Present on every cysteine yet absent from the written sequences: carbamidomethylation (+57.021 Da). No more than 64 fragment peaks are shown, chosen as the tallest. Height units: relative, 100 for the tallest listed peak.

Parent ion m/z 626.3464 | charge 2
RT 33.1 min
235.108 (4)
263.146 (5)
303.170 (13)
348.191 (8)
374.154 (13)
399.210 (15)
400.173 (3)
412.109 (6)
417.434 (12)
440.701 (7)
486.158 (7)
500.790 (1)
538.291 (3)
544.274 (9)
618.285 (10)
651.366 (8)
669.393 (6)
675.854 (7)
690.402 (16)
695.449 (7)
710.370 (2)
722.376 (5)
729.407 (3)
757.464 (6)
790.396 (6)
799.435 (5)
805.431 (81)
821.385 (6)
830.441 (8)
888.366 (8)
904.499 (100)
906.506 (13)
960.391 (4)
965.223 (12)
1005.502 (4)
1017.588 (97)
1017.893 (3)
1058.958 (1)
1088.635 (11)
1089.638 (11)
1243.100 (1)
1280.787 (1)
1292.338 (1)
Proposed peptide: YALVDLDLTTK
Conf.: firm
Next best: none found
Mods: none; Monoisotopic mass: 1250.6758 Da; Precursor error: +1.9 ppm; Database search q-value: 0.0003; From protein: Actin-depolymerizing factor (AM587_10014269, W2IRR1); Position in protein: 68-78; Species: Phytophthora nicotianae; Measured neutral mass: 1250.678 Da
Fragment matches: 690.402 (y6); 805.431 (y7); 904.499 (y8); 1017.588 (y9); 1088.635 (y10); 235.108 (b2); 348.191 (b3); 790.396 (b7); 500.790 (y9-NH3++); 544.274 (b5-H2O); 1089.638 (y10 iso1)

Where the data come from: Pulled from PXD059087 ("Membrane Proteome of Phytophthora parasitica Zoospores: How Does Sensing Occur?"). Taxon: Phytophthora nicotianae. The sample: material: zoospore flagella membrane fraction; time: zoospore stage; medium: V8 liquid medium, then 2% water agar for 7 days, zoospores released in water; extract: membrane-enriched (Mem-PER), SDS-PAGE gel band in-gel tryptic digest. Digestion enzyme: trypsin. The mass spectrometer used for acquisition was timsTOF Pro.